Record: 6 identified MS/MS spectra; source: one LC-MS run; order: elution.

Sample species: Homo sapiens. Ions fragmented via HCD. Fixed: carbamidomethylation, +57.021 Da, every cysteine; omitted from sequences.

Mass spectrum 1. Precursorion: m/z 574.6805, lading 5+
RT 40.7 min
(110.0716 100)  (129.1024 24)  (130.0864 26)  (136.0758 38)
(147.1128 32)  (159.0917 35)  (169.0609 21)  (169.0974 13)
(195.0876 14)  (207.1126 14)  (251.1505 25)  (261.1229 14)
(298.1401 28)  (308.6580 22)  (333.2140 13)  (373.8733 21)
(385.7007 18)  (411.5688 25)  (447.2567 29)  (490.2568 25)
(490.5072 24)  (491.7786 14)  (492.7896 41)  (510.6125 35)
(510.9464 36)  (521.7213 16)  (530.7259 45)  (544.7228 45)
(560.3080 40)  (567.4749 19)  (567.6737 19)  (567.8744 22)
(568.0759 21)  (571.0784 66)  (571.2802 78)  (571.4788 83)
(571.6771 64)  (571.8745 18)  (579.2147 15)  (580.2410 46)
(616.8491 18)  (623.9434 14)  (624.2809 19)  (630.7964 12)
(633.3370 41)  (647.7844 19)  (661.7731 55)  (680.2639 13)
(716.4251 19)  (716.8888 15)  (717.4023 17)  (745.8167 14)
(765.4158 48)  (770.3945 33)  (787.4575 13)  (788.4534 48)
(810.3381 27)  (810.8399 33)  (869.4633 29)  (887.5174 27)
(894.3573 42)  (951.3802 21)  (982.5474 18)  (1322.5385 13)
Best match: EGGSEHTVDGHAYPAELHLVHWNSVK (confidence 0.90)
Modifications: none | Cleavages seen: 11 of 25 | Protein: Carbonic anhydrase 5A, mitochondrial (CA5A, P35218) | Neutral mass: 2868.366 Da
Fragment annotation:
110.0716 → imm(H)
571.4788 → precursor-H2O^5+ 2nd isotope
571.2802 → precursor-H2O^5+ isotope
571.0784 → precursor-H2O^5+
571.6771 → precursor-H2O^5+ 3rd isotope
661.7731 → b13-H2O^2+
765.4158 → y13^2+
580.2410 → b12-H2O^2+
544.7228 → b11-H2O^2+
894.3573 → b9-H2O
633.3370 → y5
560.3080 → y9^2+
136.0758 → imm(Y)
510.9464 → y13^3+ isotope
510.6125 → y13^3+
159.0917 → imm(W)
810.8399 → b16-H2O^2+ isotope
770.3945 → y6
147.1128 → y1
869.4633 → y7
447.2567 → y4
298.1401 → int(PAE)
810.3381 → b16-H2O^2+
130.0864 → y1-NH3
411.5688 → y10^3+
251.1505 → int(LH)
129.1024 → y1-H2O
308.6580 → y5-NH3^2+
169.0609 → b2-H2O
951.3802 → b10-H2O
373.8733 → y9^3+
385.7007 → y6^2+
982.5474 → y8
616.8491 → y10^2+
579.2147 → b6-H2O
716.8888 → y12^2+
745.8167 → b15-H2O^2+
261.1229 → int(YP)
195.0876 → int(GH)
491.7786 → y8^2+
680.2639 → b7-H2O
1322.5385 → b13-H2O
333.2140 → y3
169.0974 → int(PA)

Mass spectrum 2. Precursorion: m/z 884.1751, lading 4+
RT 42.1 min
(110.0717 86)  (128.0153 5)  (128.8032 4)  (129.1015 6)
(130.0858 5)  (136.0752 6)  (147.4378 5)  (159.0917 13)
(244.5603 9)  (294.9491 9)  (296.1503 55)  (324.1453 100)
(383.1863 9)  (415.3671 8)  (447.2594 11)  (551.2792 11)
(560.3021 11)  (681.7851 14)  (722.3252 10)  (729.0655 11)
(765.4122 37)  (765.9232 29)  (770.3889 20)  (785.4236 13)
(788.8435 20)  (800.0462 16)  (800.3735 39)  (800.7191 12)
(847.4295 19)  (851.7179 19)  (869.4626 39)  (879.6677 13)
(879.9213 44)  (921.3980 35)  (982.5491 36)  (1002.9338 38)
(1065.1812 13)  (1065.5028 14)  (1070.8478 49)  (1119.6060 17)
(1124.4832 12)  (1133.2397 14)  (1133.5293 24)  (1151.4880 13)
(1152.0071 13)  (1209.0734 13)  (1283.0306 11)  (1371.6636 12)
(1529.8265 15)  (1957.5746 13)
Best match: HWGAVNEGGSEHTVDGHAYPAELHLVHWNSVK (confidence 0.90)
Modifications: none | Cleavages seen: 13 of 31 | Protein: Carbonic anhydrase 5A, mitochondrial (CA5A, P35218) | Neutral mass: 3532.671 Da
Fragment annotation:
324.1453 → b2
110.0717 → imm(H)
296.1503 → a2
1070.8478 → y30^3+
879.9213 → precursor-NH3^4+
869.4626 → y7
1002.9338 → b19^2+
765.4122 → y13^2+
982.5491 → y8
921.3980 → b18^2+
770.3889 → y6
788.8435 → b15^2+
1119.6060 → y9
1529.8265 → y13
681.7851 → b13^2+
159.0917 → imm(W)
879.6677 → precursor-H2O^4+
1151.4880 → b22^2+
1124.4832 → b11
560.3021 → y9^2+
551.2792 → b5
447.2594 → y4
722.3252 → b14-H2O^2+
129.1015 → y1-H2O
136.0752 → imm(Y)
130.0858 → y1-NH3

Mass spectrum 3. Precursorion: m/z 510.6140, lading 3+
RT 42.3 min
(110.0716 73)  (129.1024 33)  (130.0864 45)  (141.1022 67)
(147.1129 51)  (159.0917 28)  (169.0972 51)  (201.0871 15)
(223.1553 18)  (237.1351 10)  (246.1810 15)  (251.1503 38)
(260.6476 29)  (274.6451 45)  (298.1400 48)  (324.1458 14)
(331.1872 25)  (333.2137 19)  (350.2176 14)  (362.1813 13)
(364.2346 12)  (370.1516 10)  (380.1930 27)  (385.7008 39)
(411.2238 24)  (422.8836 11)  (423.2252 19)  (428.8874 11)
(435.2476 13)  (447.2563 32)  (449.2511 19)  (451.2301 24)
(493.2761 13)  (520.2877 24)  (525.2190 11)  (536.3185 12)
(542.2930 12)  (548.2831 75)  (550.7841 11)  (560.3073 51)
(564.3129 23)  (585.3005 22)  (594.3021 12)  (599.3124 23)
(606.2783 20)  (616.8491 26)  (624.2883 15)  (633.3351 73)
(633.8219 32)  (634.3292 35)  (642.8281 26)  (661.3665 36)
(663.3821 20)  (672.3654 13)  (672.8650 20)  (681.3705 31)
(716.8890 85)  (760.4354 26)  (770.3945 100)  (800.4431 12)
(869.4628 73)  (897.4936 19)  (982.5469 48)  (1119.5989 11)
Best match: PAELHLVHWNSVK (confidence 0.99)
Modifications: none | Cleavages seen: 12 of 12 | Protein: Carbonic anhydrase 5A, mitochondrial (CA5A, P35218) | Neutral mass: 1528.820 Da
Fragment annotation:
770.3945 → y6
716.8890 → y12^2+
548.2831 → b5
110.0716 → imm(H)
869.4628 → y7
633.3351 → y5
141.1022 → a2
147.1129 → y1
560.3073 → y9^2+
169.0972 → b2
982.5469 → y8
298.1400 → b3
274.6451 → b5^2+
130.0864 → y1-NH3
385.7008 → y6^2+
251.1503 → int(LH)
661.3665 → b6
634.3292 → b11-H2O^2+ isotope
129.1024 → y1-H2O
633.8219 → b11-H2O^2+
447.2563 → y4
681.3705 → y11^2+
159.0917 → imm(W)
380.1930 → int(ELH)
760.4354 → b7
616.8491 → y10^2+
642.8281 → b11^2+
331.1872 → b6^2+
520.2877 → a5
451.2301 → int(AELH)
411.2238 → b4
599.3124 → b10^2+
672.8650 → y11-H2O^2+ isotope
897.4936 → b8
333.2137 → y3
449.2511 → b8^2+
223.1553 → int(LH-CO)
246.1810 → y2
201.0871 → int(AE)
324.1458 → int(HW)
350.2176 → int(HLV)
493.2761 → int(ELHL)
672.3654 → y11-H2O^2+
362.1813 → int(ELH-H2O)
542.2930 → b9^2+
364.2346 → int(LHL)
525.2190 → int(HWNS)
1119.5989 → y9
237.1351 → int(VH)

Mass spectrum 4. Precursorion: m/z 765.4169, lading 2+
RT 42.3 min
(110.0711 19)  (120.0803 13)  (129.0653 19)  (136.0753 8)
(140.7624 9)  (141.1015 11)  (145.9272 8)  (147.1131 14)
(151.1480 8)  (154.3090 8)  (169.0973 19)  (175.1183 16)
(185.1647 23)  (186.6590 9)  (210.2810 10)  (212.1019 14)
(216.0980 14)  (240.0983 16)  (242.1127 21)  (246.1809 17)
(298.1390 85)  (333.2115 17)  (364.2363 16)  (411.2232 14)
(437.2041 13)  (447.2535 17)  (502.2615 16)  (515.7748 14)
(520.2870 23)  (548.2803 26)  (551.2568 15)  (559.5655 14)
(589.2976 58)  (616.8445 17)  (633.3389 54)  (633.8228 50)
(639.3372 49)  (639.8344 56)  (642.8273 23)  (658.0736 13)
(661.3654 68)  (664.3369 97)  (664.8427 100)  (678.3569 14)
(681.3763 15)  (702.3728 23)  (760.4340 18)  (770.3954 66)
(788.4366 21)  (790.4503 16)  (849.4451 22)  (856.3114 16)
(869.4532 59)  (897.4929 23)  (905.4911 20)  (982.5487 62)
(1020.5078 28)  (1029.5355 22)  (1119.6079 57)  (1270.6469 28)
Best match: PAELHLVHWNSVK (confidence 0.99)
Modifications: none | Cleavages seen: 11 of 12 | Protein: Carbonic anhydrase 5A, mitochondrial (CA5A, P35218) | Neutral mass: 1528.819 Da
Fragment annotation:
298.1390 → b3
661.3654 → b6
770.3954 → y6
982.5487 → y8
869.4532 → y7
1119.6079 → y9
633.3389 → y5
633.8228 → b11-H2O^2+
548.2803 → b5
897.4929 → b8
642.8273 → b11^2+
520.2870 → a5
110.0711 → imm(H)
169.0973 → b2
760.4340 → b7
447.2535 → y4
333.2115 → y3
616.8445 → y10^2+
246.1809 → y2
364.2363 → int(LHL)
681.3763 → y11^2+
411.2232 → b4
147.1131 → y1
141.1015 → a2

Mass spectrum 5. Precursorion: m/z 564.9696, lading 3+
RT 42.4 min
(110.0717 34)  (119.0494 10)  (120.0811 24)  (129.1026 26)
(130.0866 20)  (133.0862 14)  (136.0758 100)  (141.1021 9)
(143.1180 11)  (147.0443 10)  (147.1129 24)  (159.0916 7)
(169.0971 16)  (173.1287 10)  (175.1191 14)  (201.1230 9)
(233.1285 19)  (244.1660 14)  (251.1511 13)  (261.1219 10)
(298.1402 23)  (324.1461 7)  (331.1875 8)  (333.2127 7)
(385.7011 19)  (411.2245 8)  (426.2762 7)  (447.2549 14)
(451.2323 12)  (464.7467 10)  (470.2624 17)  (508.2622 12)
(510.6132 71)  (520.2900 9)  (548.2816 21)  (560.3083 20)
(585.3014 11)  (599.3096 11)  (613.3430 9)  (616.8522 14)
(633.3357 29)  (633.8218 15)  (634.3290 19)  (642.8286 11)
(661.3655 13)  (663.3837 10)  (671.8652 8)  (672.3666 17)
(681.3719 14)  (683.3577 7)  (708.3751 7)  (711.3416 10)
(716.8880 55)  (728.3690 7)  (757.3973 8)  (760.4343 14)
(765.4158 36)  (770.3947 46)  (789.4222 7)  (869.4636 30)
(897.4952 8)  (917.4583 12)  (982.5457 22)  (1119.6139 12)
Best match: YPAELHLVHWNSVK (confidence 0.99)
Modifications: none | Cleavages seen: 12 of 13 | Protein: Carbonic anhydrase 5A, mitochondrial (CA5A, P35218) | Neutral mass: 1691.887 Da
Fragment annotation:
136.0758 → imm(Y)
510.6132 → y13^3+
716.8880 → y12^2+
770.3947 → y6
765.4158 → y13^2+
110.0717 → imm(H)
869.4636 → y7
633.3357 → y5
129.1026 → y1-H2O
147.1129 → y1
298.1402 → int(PAE)
982.5457 → y8
548.2816 → int(PAELH)
560.3083 → y9^2+
130.0866 → y1-NH3
233.1285 → a2
385.7011 → y6^2+
672.3666 → y11-H2O^2+
169.0971 → int(PA)
681.3719 → y11^2+
616.8522 → y10^2+
447.2549 → y4
251.1511 → int(LH)
661.3655 → int(PAELHL)
451.2323 → int(AELH)
1119.6139 → y9
261.1219 → b2
711.3416 → b6
141.1021 → int(PA-CO)
411.2245 → int(PAEL)
159.0916 → imm(W)
324.1461 → int(HW)
708.3751 → y12-NH3^2+
333.2127 → y3

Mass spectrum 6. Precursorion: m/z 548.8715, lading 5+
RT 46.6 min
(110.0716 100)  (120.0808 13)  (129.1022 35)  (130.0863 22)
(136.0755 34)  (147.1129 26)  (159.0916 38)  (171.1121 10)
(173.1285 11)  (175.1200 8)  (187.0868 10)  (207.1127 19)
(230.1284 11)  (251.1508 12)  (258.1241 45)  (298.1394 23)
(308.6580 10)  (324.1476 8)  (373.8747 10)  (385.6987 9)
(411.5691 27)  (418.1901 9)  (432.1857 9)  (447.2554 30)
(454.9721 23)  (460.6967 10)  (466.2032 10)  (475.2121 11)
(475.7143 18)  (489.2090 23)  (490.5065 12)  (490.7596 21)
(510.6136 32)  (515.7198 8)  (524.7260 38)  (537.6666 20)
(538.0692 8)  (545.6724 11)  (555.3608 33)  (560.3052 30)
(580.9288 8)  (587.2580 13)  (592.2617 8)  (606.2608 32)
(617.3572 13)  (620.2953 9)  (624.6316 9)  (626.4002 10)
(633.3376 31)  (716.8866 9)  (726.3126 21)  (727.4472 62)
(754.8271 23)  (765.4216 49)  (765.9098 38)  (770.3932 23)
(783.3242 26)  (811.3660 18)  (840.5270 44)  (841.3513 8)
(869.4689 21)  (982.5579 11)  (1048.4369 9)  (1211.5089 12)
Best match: GGSEHTVDGHAYPAELHLVHWNSVK (confidence 0.99)
Modifications: none | Cleavages seen: 13 of 24 | Protein: Carbonic anhydrase 5A, mitochondrial (CA5A, P35218) | Neutral mass: 2739.321 Da
Fragment annotation:
110.0716 → imm(H)
765.4216 → y13^2+
159.0916 → imm(W)
524.7260 → b11^2+
129.1022 → y1-H2O
136.0755 → imm(Y)
510.6136 → y13^3+
606.2608 → b12^2+
633.3376 → y5
560.3052 → y9^2+
447.2554 → y4
411.5691 → y10^3+
783.3242 → b8
147.1129 → y1
298.1394 → int(PAE)
489.2090 → b10^2+
770.3932 → y6
754.8271 → b15^2+
130.0863 → y1-NH3
869.4689 → y7
811.3660 → b16^2+
251.1508 → int(LH)
1211.5089 → b12
982.5579 → y8
373.8747 → y9^3+
308.6580 → y5-NH3^2+
624.6316 → b18^3+
385.6987 → y6^2+
716.8866 → y12^2+
1048.4369 → b11
515.7198 → b11-H2O^2+
324.1476 → int(HW)